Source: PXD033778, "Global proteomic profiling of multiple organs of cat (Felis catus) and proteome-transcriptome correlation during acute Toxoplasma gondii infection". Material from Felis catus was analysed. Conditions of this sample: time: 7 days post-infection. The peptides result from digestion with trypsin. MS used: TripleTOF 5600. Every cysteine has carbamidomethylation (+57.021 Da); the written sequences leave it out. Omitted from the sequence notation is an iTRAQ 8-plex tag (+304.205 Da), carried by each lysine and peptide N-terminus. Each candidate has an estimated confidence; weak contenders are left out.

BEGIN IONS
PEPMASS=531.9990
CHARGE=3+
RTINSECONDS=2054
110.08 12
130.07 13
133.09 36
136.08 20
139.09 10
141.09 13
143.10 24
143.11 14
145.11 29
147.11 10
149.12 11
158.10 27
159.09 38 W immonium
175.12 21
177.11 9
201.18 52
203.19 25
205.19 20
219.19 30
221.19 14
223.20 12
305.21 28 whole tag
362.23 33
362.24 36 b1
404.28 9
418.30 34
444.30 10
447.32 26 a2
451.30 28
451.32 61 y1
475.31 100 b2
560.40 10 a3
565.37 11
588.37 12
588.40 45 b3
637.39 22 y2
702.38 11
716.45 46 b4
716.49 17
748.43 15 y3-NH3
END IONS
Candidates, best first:
  GLLQLQWK, 99%
Calculated monoisotopic mass: 1592.9864 Da; Precursor mass error: -7.0 ppm; Intensity explained: 43%; Bond coverage: 6 of 7; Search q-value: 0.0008; From protein: Translocase of outer mitochondrial membrane 70 (TOMM70, A0ABI7X7H0); Protein positions: 518-525; Organism: Felis catus; Neutral mass: 1592.975 Da; Order taken from the database: L5-Q6